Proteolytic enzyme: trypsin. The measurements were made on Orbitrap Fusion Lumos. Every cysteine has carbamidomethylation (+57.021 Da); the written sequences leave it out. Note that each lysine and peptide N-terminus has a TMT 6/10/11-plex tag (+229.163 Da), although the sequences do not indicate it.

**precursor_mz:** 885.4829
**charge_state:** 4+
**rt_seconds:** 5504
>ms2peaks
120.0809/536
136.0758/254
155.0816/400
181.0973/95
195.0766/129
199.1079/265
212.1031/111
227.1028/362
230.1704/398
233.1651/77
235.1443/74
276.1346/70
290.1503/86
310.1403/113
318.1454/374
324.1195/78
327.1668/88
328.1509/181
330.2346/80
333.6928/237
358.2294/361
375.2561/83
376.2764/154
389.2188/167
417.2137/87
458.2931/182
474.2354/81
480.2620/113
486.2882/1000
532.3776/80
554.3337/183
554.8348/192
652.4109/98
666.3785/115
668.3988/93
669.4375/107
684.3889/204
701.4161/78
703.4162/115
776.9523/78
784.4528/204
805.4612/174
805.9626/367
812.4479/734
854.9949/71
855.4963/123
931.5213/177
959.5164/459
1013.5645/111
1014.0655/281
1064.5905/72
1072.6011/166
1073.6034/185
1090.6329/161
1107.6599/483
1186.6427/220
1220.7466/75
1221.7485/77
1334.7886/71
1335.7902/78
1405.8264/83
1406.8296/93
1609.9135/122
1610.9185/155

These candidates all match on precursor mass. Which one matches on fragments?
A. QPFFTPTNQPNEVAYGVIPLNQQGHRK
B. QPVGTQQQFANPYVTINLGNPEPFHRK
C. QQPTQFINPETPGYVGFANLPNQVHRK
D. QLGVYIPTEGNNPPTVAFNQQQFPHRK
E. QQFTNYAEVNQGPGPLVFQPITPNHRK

The answer is C.

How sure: very high
Marked peaks: 120.08 is imm(F) | 136.08 is imm(Y) | 155.08 is internal-PG | 181.10 is internal-PT-H2O | 199.11 is internal-PT | 212.10 is internal-NP | 227.10 is internal-PE | 230.17 is whole tag | 276.13 is internal-QF | 310.14 is internal-PET-H2O | 318.15 is internal-PGY | 327.17 is internal-QPT | 328.15 is internal-PET | 330.23 is a1 | 358.23 is b1 | 376.28 is y1 | 389.22 is internal-QFI | 417.21 is internal-PGYV | 458.29 is a2 | 474.24 is internal-PTQF | 486.29 is b2 | 532.38 is y2 | 554.33 is y7++ | 554.83 is y7++ isotope | 652.41 is y3-NH3 | 666.38 is b4-H2O | 669.44 is y3 | 684.39 is b4 | 703.42 is y10++ | 776.95 is y11++ | 784.45 is a5 | 805.46 is y12++ | 812.45 is b5 | 854.99 is y13++ | 855.50 is y13++ isotope | 931.52 is a6 | 959.52 is b6 | 1013.56 is y16++ | 1072.60 is b7 | 1073.60 is b7 isotope | 1090.63 is y7-NH3 | 1107.66 is y7 | 1186.64 is b8 | 1220.75 is y8 | 1221.75 is y8 isotope | 1334.79 is y9 | 1335.79 is y9 isotope | 1405.83 is y10 | 1406.83 is y10 isotope | 1609.91 is y12 | 1610.92 is y12 isotope